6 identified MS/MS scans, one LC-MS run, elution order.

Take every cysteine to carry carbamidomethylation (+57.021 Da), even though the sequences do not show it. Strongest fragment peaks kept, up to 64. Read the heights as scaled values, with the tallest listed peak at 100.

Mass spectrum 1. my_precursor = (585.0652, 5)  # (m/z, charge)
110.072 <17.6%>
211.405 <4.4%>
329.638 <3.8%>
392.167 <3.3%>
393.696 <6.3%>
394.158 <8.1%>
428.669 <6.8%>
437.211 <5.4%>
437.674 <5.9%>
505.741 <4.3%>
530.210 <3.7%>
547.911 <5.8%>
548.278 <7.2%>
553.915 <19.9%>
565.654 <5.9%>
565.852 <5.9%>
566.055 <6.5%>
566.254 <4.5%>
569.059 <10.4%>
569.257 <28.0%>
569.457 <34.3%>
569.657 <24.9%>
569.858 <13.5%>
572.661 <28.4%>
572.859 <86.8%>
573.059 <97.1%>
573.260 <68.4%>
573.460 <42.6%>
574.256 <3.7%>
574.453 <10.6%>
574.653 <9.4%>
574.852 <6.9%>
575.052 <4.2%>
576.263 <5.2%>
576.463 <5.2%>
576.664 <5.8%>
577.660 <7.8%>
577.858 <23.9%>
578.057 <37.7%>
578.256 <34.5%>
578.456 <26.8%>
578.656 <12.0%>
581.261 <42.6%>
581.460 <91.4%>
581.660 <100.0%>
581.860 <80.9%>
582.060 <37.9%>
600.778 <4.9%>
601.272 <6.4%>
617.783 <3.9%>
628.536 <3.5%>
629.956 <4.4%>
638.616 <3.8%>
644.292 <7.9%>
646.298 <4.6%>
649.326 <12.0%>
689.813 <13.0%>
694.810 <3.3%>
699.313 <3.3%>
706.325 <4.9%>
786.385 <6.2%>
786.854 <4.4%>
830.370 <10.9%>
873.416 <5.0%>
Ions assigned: 548.278 = y5, 649.326 = y6 +T, 786.385 = y7 +H, 393.696 = y7²⁺, 873.416 = y8 +S, 437.211 = y8²⁺, 505.741 = y9²⁺ +H, 617.783 = y11²⁺ +SH, 646.298 = y12²⁺ +G, 689.813 = y13²⁺ +S, 786.854 = y15²⁺ +GH, 830.370 = y16²⁺ +S, 553.915 = y16³⁺, 644.292 = y18³⁺ +DR, 706.325 = y20³⁺ +SV, 392.167 = b4-H2O, 530.210 = b5-NH3, 329.638 = b6-H2O²⁺, 394.158 = b7-NH3²⁺, 437.674 = b8-NH3²⁺, 581.261 = parent-H2O⁵⁺, 581.460 = parent-NH3⁵⁺, 110.072 = immonium H, 581.660 = parent-NH3⁵⁺ M+1, 581.860 = parent-NH3⁵⁺ M+2, 582.060 = parent-NH3⁵⁺ M+3
Likeliest peptide: QGSHHEQSVDRSGHSGSHHSHTTSQGR via the M+1 peak, good, 90%
Mods: none; Bonds covered: 12 of 26; Measured neutral mass: 2920.290 Da (M+1 peak); Order not shown by the fragments: Q1-Q7, S8-V9, D10-R11, G13-H14, S17-H18, T23-R27

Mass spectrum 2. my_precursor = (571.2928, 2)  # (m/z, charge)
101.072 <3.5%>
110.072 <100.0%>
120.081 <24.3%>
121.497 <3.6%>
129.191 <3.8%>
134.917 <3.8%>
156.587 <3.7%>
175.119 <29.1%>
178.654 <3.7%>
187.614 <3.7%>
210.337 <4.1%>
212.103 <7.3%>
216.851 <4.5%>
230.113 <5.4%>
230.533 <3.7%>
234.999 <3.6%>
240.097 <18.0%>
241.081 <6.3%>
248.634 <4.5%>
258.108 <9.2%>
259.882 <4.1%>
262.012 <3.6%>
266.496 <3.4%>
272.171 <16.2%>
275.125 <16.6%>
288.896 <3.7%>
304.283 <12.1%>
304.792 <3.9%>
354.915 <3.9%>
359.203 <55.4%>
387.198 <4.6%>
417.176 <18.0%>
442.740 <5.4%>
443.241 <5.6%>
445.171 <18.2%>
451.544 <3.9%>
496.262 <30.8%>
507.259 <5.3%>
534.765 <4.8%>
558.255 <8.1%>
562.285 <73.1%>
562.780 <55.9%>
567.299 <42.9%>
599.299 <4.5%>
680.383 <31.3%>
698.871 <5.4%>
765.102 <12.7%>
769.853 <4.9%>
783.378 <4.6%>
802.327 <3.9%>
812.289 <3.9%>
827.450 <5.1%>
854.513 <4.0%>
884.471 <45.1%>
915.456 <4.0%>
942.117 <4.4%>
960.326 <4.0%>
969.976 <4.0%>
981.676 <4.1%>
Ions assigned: 175.119 = y1 +R, 359.203 = y3 +PS, 496.262 = y4 +H, 567.299 = y5 +A, 680.383 = y6 +L, 827.450 = y7 +F, 884.471 = y8 +G, 442.740 = y8²⁺, 507.259 = y9²⁺ +E, 258.108 = b2 +QE, 783.378 = b7, 240.097 = b2-H2O, 241.081 = b2-NH3, 445.171 = b4-NH3, 558.255 = b5-NH3, 101.072 = a1, 230.113 = a2, 562.285 = parent-H2O²⁺, 562.780 = parent-NH3²⁺, 110.072 = immonium H, 120.081 = immonium F, 443.241 = y8²⁺ M+1
Likeliest peptide: QEGFLAHPSR, firm, 99%
Mods: none; Bonds covered: 8 of 9; Measured neutral mass: 1140.571 Da; Order not shown by the fragments: P8-S9

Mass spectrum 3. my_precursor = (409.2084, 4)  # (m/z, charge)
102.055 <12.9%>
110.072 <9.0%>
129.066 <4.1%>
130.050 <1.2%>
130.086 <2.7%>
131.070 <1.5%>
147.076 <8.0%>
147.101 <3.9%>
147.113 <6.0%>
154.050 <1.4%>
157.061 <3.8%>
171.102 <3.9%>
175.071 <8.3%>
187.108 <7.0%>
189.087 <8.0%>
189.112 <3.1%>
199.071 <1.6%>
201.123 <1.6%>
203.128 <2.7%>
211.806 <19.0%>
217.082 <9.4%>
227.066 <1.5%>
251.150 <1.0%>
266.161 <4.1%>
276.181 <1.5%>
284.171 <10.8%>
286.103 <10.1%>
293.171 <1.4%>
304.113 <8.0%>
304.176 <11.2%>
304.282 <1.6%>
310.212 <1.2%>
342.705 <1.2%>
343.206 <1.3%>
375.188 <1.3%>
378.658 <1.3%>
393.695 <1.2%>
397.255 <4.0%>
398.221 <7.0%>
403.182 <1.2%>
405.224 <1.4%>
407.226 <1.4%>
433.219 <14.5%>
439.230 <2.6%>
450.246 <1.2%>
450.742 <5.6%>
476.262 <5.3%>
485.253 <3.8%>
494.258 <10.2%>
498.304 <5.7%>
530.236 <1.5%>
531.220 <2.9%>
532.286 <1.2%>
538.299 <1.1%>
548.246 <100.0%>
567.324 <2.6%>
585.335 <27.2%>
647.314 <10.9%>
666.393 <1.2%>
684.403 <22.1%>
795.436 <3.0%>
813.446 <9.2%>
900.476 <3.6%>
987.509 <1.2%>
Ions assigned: 147.113 = y1 +K, 284.171 = y2 +H, 397.255 = y3 +L, 498.304 = y4 +T, 585.335 = y5 +S, 293.171 = y5²⁺, 684.403 = y6 +V, 342.705 = y6²⁺, 813.446 = y7 +E, 407.226 = y7²⁺, 900.476 = y8 +S, 450.742 = y8²⁺, 987.509 = y9 +S, 494.258 = y9²⁺, 304.176 = b2 +RF, 433.219 = b3 +E, 548.246 = b4 +D, 647.314 = b5 +V, 130.086 = y1-NH3, 266.161 = y2-H2O, 567.324 = y5-H2O, 666.393 = y6-H2O, 795.436 = y7-H2O, 398.221 = y7-H2O²⁺, 485.253 = y9-H2O²⁺, 530.236 = b4-H2O, 531.220 = b4-NH3, 276.181 = a2, 405.224 = a3, 147.076 = int(SS-CO), 157.061 = int(SS-H2O), 175.071 = int(SS), 187.108 = int(VS), 189.087 = int(ST), 199.071 = int(SE-H2O), 217.082 = int(SE), 251.150 = int(LH), 286.103 = int(SSE-H2O), 304.113 = int(SSE), 403.182 = int(VSSE), 439.230 = int(STLH), 102.055 = immonium E, 110.072 = immonium H
Likeliest peptide: RFEDVSSEVSTLHK, firm, 99%
Mods: none; Bonds covered: 12 of 13; Measured neutral mass: 1632.804 Da; Order not shown by the fragments: R1-F2

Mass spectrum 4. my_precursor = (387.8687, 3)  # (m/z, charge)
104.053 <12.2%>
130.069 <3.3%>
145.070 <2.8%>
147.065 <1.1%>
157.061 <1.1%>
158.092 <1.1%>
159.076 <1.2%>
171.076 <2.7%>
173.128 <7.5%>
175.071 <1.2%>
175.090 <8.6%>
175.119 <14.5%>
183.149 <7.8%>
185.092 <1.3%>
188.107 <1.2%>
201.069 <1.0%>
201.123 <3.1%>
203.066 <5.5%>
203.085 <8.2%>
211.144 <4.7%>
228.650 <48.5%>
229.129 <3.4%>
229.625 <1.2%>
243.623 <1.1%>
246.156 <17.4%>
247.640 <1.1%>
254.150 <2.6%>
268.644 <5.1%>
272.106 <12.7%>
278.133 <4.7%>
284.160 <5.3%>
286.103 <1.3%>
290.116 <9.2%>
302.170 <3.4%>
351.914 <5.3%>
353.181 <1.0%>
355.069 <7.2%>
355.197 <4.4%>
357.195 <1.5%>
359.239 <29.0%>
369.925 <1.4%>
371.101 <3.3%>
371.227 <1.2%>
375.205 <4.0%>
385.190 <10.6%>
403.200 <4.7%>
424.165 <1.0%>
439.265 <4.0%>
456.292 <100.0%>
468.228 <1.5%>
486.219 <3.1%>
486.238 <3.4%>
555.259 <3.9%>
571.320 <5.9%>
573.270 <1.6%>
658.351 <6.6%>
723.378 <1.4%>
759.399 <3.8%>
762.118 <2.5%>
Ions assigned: 175.119 = y1 +R, 246.156 = y2 +A, 359.239 = y3 +L, 456.292 = y4 +P, 228.650 = y4²⁺, 571.320 = y5 +D, 658.351 = y6 +S, 759.399 = y7 +T, 203.085 = b2 +MA, 290.116 = b3 +S, 403.200 = b4 +L, 158.092 = y1-NH3, 229.129 = y2-NH3, 439.265 = y4-NH3, 272.106 = b3-H2O, 385.190 = b4-H2O, 486.238 = b5-H2O, 573.270 = b6-H2O, 175.090 = a2, 375.205 = a4, 159.076 = int(AS), 173.128 = int(SL-CO), 175.071 = int(SD-CO), 183.149 = int(PL-CO), 201.123 = int(SL), 203.066 = int(SD), 211.144 = int(PL), 284.160 = int(SLT-H2O), 302.170 = int(SLT), 104.053 = immonium M
Likeliest peptide: MASLTSDPLAR, firm, 99%
Mods: none; Bonds covered: 9 of 10; Measured neutral mass: 1160.584 Da; Order not shown by the fragments: M1-A2

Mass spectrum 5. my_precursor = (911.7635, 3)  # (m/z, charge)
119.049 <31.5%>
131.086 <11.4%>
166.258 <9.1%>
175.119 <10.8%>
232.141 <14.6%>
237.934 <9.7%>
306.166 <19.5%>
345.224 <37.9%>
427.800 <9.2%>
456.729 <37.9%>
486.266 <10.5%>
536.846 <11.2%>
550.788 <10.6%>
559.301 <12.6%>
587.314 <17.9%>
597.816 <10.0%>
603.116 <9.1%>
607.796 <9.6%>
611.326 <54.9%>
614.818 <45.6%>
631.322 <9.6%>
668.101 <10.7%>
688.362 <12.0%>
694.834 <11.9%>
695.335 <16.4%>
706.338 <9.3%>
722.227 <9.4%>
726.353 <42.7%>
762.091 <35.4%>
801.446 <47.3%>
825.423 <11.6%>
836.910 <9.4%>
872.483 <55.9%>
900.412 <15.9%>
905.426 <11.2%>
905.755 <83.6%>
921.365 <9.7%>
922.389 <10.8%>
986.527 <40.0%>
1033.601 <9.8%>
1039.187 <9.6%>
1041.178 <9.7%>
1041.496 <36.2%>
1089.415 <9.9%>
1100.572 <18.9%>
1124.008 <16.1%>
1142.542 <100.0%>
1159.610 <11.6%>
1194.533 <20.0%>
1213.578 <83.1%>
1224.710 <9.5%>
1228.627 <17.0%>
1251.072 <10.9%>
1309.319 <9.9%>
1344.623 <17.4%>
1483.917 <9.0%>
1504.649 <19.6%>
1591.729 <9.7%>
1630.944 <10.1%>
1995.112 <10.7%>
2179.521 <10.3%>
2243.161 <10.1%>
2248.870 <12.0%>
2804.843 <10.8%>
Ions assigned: 175.119 = y1 +R, 232.141 = y2 +G, 345.224 = y3 +L, 611.326 = y5 +HE, 306.166 = y5²⁺, 726.353 = y6 +D, 825.423 = y7 +V, 456.729 = y8²⁺ +S, 1041.496 = y9 +E, 1142.542 = y10 +T, 1213.578 = y11 +A, 1344.623 = y12 +M, 1504.649 = y13 +C, 1124.008 = y20²⁺, 486.266 = b4, 587.314 = b5 +T, 688.362 = b6 +T, 801.446 = b7 +L, 872.483 = b8 +A, 986.527 = b9 +N, 1100.572 = b10 +N, 550.788 = b10²⁺, 1228.627 = b11 +Q, 614.818 = b11²⁺, 694.834 = b12²⁺ +C, 1194.533 = b21²⁺, 1251.072 = b22²⁺ +L, 922.389 = y16-NH3²⁺, 905.426 = parent-H2O³⁺, 905.755 = parent-NH3³⁺, 695.335 = b12²⁺ M+1
Likeliest peptide: SREITTLANNQCMATESVDHELGR via the M+1 peak, good, 90%
Mods: only the fixed ones; Bonds covered: 19 of 23; Measured neutral mass: 2732.269 Da (M+1 peak); Order not shown by the fragments: S1-I4, H20-E21

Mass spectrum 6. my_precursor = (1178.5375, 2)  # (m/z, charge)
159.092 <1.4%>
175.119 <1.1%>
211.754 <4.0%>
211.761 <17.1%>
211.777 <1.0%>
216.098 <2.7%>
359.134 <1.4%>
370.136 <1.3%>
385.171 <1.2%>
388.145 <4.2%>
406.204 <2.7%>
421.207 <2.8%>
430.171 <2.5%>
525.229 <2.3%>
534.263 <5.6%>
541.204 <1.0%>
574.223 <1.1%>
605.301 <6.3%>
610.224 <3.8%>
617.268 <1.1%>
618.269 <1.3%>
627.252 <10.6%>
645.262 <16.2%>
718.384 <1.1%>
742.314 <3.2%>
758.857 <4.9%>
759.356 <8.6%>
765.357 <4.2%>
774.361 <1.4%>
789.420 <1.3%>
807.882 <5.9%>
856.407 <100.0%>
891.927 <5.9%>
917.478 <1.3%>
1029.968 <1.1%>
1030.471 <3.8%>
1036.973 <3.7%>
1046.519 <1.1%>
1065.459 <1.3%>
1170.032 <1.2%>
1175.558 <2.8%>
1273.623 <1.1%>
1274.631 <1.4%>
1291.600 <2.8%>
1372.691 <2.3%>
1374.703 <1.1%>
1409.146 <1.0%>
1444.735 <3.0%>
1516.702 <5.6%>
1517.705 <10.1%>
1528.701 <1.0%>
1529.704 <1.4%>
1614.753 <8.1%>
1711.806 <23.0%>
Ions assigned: 175.119 = y1 +R, 406.204 = y4 +SSG, 534.263 = y6 +GA, 605.301 = y7 +A, 718.384 = y8 +L, 789.420 = y9 +A, 917.478 = y10 +Q, 1046.519 = y11 +E, 1291.600 = y14 +GGM, 1517.705 = y16 +PE, 759.356 = y16²⁺, 1614.753 = y17 +P, 807.882 = y17²⁺, 1711.806 = y18 +P, 856.407 = y18²⁺, 891.927 = y19²⁺ +A, 216.098 = b2 +SQ, 388.145 = b4 +GD, 574.223 = b5 +W, 645.262 = b6 +A, 742.314 = b7 +P, 1065.459 = b10 +PPE, 370.136 = b4-H2O, 627.252 = b6-H2O, 617.268 = a6, 1170.032 = parent-NH3²⁺, 359.134 = int(GDW), 421.207 = int(PPPE), 430.171 = int(GDWA), 159.092 = immonium W
Likeliest peptide: SQGDWAPPPEGGMEQALAGASSGR, firm, 99%
Mods: none; Bonds covered: 15 of 23; Measured neutral mass: 2355.060 Da; Order not shown by the fragments: S1-Q2, G3-D4, P9-E10, G11-M13, G19-A20, S21-G23

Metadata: Source organism: Homo sapiens. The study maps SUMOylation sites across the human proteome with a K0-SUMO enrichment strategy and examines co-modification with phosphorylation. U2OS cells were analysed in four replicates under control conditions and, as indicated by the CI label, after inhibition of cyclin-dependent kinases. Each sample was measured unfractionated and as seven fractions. Protease: trypsin. The method of fragmentation was HCD.